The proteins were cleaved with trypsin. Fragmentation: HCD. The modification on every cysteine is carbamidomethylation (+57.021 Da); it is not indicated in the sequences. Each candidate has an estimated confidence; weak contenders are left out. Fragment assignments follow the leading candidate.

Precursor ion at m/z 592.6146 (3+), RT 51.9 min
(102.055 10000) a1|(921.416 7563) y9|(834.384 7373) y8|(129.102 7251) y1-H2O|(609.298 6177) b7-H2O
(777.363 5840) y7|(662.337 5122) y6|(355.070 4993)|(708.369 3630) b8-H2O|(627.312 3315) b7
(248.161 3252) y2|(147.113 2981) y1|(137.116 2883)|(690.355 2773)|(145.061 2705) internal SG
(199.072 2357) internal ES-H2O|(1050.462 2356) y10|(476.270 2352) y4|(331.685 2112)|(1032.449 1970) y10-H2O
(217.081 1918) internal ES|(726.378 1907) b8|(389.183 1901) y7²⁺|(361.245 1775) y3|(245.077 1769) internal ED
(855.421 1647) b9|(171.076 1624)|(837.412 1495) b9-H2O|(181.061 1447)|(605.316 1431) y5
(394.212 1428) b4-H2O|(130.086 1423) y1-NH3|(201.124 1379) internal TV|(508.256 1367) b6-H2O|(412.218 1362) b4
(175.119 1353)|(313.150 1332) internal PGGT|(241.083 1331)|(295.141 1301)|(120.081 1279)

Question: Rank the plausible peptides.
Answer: {"EGKPGGTVESGN[+0.9840]GEDLTK": 0.99}

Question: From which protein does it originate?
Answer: Lariat debranching enzyme (DBR1, Q9UK59), residues 490 to 507.

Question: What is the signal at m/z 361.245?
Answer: The identity of the m/z 361.245 peak is y3: the last 3 residues (LTK), charge 1+.